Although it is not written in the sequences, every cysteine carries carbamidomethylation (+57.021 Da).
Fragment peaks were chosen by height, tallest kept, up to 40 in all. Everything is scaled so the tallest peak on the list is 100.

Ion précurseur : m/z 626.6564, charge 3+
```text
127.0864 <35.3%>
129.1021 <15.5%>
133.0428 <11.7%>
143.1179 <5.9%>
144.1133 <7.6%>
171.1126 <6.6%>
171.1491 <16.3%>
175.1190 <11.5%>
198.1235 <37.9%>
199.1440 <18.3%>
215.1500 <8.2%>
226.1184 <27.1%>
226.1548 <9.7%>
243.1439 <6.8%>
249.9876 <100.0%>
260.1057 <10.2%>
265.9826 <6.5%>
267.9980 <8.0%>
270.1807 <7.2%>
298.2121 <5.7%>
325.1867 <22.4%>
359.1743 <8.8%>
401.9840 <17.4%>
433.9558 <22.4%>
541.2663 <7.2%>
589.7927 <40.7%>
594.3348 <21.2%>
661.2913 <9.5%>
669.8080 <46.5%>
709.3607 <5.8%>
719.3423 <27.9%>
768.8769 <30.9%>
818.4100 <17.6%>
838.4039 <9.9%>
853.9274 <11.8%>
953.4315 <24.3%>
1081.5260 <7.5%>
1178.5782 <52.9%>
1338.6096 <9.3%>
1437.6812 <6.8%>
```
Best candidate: [Carbamyl]-KAVVVCPKDEDYKQR, probability 99%
PTMs: carbamylation on the N-terminus; Molecular formula: C80H132N24O26S; Theoretical neutral mass: 1876.9465 Da; Intensity explained: 68%; Source protein: Heterogeneous nuclear ribonucleoprotein U (HNRNPU, Q00839); Location: 602-616; Order taken from the database: Y12-Q14
Peak assignments:
133.0428  imm C(cam)
143.1179  internal AV-CO
144.1133  a1
171.1126  internal AV
171.1491  internal VV-CO
175.1190  y1
199.1440  internal VV
215.1500  a2
226.1184  b2-NH3
226.1548  internal PK
243.1439  b2
260.1057  internal VC
270.1807  internal AVV
298.2121  internal VVV
325.1867  b3-NH3
359.1743  internal VVC
541.2663  y8^2+
589.7927  y9^2+
594.3348  y4
661.2913  y10-NH3^2+
669.8080  y10^2+
709.3607  y5
719.3423  y11^2+
768.8769  y12^2+
818.4100  y13^2+
838.4039  y6
853.9274  y14^2+
953.4315  y7
1081.5260  y8
1178.5782  y9
1338.6096  y10
1437.6812  y11

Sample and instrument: Taxon: Homo sapiens. Recorded for this sample: clinical group: histologically normal; time: fetal; material: ovary; extract: basic reversed-phase peptide fractionation; method: basic reversed-phase fractionation, LTQ Orbitrap Elite; fraction: 20. Protease used: trypsin. Fragmentation was carried out by HCD.